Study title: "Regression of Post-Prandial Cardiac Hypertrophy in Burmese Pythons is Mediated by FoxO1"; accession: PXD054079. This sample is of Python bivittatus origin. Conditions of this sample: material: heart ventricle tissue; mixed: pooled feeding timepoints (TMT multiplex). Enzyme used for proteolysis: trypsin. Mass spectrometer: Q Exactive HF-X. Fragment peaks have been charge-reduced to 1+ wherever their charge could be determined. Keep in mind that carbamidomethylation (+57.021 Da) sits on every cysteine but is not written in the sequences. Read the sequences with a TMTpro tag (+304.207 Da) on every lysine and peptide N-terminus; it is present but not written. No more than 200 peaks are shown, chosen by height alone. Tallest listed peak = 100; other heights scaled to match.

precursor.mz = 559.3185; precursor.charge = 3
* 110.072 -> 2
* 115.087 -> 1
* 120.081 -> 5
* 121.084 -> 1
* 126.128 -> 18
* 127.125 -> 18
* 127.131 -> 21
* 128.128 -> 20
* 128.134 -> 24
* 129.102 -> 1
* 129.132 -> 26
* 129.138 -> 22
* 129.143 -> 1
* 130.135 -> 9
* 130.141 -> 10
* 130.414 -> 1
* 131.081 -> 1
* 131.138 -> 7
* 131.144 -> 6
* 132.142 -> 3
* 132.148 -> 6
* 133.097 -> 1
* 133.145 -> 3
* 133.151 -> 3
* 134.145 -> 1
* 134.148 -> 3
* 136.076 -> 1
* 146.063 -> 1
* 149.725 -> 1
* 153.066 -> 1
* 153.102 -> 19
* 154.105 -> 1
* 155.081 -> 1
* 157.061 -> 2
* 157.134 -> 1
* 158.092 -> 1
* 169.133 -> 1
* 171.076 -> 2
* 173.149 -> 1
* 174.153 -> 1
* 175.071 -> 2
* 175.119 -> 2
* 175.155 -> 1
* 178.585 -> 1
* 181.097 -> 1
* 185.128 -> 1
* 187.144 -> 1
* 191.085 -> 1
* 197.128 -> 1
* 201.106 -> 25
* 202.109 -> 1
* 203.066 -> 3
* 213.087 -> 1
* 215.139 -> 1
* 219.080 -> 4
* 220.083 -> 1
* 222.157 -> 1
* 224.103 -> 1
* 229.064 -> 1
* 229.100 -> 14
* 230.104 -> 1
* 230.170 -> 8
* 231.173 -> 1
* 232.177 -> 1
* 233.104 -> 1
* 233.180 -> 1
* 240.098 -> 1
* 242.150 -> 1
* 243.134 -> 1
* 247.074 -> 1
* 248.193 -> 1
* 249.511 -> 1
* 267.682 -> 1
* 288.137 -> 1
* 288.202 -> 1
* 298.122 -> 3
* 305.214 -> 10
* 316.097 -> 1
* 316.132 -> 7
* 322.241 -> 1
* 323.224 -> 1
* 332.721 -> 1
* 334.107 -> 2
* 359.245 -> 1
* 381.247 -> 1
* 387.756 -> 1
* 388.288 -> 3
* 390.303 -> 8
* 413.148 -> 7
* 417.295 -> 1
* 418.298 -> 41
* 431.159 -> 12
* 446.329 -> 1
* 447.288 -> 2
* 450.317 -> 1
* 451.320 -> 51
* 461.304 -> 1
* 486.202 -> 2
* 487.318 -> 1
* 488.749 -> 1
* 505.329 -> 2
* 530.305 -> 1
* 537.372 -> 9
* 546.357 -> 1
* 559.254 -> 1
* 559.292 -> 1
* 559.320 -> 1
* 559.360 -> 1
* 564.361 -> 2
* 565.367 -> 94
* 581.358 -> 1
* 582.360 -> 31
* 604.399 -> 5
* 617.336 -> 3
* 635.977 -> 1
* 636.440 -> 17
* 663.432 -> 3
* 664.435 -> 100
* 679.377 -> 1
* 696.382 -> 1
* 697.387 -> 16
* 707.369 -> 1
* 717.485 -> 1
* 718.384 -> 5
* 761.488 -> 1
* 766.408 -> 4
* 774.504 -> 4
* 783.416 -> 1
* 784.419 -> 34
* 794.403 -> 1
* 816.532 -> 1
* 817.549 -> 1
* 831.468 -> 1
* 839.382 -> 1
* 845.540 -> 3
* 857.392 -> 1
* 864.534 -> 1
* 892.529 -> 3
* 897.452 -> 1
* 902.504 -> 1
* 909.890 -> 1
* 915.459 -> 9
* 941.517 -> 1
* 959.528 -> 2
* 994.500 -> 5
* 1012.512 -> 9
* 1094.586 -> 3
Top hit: LFVPMSDMK
Reliability: 99%
Modifications: only the fixed ones
Molecular formula: C64[13C]14H128N12[15N]4O19S2
Calculated monoisotopic mass: 1674.9334 Da
Mass error: +0.2 ppm
Matched intensity: 86%
Protein's organism: Python bivittatus
Neutral mass: 1674.934 Da
Residues whose order the peaks leave open: none
Ions assigned:
mz,ion
664.435,b3
565.367,b2
451.320,y1
418.298,b1
784.419,y4
582.360,y2
129.132,reporter
201.106,internal-PM-CO
128.134,reporter
129.138,reporter
127.131,reporter
128.128,reporter
127.125,reporter
126.128,reporter
636.440,a3
697.387,y3
229.100,internal-PM
431.159,internal-PMSD
130.141,reporter
305.214,whole tag
537.372,a2
130.135,reporter
915.459,y5
1012.512,y6
390.303,a1
316.132,internal-PMS
131.138,reporter
131.144,reporter
132.148,reporter
120.081,imm. F
994.500,y6-H2O
219.080,internal-MS
766.408,y4-H2O
298.122,internal-PMS-H2O
1094.586,b7
892.529,b5
134.148,reporter
203.066,internal-SD
133.151,reporter
133.145,reporter
132.142,reporter
175.071,internal-SD-CO
334.107,internal-MSD
897.452,y5-H2O
316.097,internal-MSD-H2O
559.320,p^3
202.109,internal-PM-CO+i
761.488,b4
864.534,a5
679.377,y3-H2O
230.104,internal-PM+i
129.143,reporter
191.085,internal-MS-CO
197.128,internal-VP
169.133,internal-VP-CO
247.074,internal-DM
121.084,imm. F+i
220.083,internal-MS+i
134.145,reporter